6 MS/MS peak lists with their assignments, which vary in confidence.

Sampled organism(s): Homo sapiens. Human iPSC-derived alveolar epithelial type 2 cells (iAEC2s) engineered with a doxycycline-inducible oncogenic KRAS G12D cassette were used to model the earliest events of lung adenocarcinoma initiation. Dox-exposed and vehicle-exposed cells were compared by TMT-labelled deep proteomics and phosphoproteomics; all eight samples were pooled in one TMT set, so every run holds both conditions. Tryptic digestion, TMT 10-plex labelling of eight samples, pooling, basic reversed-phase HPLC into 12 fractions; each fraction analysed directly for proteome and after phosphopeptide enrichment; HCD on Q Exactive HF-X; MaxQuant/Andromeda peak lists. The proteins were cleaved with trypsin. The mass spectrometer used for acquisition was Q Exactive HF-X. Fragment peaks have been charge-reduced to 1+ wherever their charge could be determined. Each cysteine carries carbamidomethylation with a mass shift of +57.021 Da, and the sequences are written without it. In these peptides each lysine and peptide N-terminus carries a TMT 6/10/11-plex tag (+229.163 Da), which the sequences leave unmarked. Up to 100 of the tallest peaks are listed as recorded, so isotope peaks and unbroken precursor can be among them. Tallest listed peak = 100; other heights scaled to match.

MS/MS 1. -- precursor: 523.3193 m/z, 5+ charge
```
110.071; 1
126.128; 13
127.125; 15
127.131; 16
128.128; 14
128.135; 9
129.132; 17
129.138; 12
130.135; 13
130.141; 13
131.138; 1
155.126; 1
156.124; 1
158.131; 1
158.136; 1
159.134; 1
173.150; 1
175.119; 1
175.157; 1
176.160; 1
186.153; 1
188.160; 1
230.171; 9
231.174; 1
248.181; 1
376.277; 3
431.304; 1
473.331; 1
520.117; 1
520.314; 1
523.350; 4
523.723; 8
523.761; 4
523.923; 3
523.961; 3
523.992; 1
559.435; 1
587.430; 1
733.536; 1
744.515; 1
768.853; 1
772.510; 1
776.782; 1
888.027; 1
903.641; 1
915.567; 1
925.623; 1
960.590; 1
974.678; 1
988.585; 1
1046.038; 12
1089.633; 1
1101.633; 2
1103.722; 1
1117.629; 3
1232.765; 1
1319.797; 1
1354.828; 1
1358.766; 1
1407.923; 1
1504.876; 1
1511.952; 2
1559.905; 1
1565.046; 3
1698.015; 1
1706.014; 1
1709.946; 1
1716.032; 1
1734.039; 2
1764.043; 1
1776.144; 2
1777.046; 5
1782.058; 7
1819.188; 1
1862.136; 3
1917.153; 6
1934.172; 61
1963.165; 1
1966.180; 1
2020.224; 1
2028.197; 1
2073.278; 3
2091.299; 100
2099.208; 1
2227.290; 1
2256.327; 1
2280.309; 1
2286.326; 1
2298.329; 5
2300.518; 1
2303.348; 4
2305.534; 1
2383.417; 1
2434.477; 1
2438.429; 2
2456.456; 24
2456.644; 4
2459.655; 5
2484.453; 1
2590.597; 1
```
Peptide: none found
Observed mass: 2611.560 Da

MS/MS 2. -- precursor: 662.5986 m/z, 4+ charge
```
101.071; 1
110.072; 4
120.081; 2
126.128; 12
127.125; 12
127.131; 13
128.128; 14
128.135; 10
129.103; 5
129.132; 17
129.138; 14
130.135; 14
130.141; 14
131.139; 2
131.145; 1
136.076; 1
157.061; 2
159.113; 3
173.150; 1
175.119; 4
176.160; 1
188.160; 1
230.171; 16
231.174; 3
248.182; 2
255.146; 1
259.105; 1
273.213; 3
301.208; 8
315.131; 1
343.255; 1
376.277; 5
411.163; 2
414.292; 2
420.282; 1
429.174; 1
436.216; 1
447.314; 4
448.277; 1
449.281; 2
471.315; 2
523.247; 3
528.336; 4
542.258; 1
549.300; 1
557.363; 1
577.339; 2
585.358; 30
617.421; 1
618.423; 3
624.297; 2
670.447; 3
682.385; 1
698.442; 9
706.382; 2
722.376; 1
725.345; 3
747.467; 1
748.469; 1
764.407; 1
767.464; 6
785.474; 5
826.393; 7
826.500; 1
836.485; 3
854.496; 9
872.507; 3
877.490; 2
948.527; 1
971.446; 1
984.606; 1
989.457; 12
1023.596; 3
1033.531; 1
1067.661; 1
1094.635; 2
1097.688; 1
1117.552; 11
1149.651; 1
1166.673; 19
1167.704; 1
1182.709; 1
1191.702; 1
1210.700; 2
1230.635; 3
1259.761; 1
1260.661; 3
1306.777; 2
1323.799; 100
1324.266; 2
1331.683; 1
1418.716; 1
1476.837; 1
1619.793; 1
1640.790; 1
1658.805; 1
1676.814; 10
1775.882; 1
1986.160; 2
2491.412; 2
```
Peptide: unassigned
Observed mass: 2646.365 Da

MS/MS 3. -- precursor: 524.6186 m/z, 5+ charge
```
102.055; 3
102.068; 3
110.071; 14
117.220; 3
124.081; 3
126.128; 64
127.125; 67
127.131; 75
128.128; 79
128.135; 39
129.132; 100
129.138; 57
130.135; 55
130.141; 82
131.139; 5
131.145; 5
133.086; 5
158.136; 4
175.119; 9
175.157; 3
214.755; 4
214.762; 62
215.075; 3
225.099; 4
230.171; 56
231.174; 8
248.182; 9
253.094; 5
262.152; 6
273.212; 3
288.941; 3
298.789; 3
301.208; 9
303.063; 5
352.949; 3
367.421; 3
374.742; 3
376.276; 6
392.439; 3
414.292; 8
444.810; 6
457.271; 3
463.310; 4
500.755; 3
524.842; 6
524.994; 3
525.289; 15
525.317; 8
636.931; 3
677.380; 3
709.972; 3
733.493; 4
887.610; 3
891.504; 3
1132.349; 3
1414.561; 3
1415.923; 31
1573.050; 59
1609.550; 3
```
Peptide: none found
Observed mass: 2618.057 Da

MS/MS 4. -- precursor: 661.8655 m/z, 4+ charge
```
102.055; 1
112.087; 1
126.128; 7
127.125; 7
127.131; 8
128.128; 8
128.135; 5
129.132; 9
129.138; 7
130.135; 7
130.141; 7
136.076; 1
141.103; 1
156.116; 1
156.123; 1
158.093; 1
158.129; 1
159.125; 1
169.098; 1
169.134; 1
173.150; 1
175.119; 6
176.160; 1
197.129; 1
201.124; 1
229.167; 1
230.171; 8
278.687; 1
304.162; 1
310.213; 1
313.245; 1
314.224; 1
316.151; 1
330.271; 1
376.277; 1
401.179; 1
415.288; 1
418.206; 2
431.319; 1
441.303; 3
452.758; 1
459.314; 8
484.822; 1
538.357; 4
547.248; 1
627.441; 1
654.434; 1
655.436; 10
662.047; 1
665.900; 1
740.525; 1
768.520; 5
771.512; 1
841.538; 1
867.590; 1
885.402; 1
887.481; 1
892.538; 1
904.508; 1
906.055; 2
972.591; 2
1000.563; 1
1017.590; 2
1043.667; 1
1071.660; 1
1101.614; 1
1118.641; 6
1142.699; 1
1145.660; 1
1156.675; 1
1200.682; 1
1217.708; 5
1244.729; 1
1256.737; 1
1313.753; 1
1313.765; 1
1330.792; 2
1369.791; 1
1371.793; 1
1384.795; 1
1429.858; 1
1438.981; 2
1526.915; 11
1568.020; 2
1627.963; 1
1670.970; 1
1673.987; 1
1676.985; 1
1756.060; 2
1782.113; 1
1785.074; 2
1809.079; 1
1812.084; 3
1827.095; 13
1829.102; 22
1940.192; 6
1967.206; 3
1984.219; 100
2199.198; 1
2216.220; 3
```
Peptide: unknown
Observed mass: 2643.433 Da

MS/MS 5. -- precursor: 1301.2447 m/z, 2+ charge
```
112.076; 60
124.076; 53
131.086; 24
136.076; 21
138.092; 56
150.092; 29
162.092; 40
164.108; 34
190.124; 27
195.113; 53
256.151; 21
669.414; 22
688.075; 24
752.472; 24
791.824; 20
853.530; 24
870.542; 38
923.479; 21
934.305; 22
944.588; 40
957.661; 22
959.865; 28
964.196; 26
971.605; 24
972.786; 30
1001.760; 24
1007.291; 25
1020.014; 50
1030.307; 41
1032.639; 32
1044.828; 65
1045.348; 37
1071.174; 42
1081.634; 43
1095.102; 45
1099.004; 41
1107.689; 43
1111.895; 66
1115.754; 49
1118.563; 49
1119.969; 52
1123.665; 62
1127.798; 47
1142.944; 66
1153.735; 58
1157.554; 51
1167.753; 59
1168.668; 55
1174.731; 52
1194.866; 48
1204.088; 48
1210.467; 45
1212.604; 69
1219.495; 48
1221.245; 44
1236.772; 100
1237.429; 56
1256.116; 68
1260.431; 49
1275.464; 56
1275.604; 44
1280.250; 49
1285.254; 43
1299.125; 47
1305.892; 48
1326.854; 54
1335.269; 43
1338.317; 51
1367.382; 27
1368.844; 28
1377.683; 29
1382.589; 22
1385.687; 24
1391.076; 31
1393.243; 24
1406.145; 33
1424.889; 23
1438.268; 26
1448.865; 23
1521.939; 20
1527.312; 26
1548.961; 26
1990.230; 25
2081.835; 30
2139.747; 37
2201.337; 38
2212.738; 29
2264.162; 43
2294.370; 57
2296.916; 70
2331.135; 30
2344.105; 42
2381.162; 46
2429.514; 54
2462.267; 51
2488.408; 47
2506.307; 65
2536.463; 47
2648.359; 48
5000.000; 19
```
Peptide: no peptide assigned
Observed mass: 2600.475 Da

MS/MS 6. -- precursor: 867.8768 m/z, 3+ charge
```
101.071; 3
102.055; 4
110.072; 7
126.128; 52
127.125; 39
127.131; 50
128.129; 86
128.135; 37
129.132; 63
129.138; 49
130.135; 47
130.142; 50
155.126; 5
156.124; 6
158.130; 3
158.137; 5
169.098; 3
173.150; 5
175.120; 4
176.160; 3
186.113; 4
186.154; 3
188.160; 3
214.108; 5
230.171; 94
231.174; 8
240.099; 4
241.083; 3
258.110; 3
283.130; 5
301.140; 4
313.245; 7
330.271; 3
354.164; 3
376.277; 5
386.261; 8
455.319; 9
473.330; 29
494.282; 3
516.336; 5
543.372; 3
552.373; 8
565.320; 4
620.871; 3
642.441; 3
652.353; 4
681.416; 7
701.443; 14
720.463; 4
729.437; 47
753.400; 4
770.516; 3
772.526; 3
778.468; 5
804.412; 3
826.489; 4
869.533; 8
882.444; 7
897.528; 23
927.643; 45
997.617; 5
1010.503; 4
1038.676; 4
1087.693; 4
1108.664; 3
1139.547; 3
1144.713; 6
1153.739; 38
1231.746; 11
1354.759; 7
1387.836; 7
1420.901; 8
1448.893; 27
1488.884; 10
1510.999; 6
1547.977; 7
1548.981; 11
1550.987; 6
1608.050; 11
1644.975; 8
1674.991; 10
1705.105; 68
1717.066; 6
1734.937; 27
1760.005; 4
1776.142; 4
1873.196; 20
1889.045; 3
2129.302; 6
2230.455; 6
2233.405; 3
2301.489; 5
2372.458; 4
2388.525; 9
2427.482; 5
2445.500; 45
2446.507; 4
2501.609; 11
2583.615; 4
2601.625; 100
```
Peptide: NAPESKKGSSPKPK as its M+1 isotope, 30% or something unlisted, 70%
Observed mass: 2600.609 Da (M+1 peak)
Fragment ions: 102.055 (imm(E)), 126.128 (reporter), 127.125 (reporter), 127.131 (reporter), 128.129 (reporter), 128.135 (reporter), 129.132 (reporter), 129.138 (reporter), 130.135 (reporter), 130.142 (reporter), 230.171 (whole tag), 231.174 (whole tag isotope), 376.277 (y1), 455.319 (y2-H2O), 473.330 (y2), 927.643 (y4)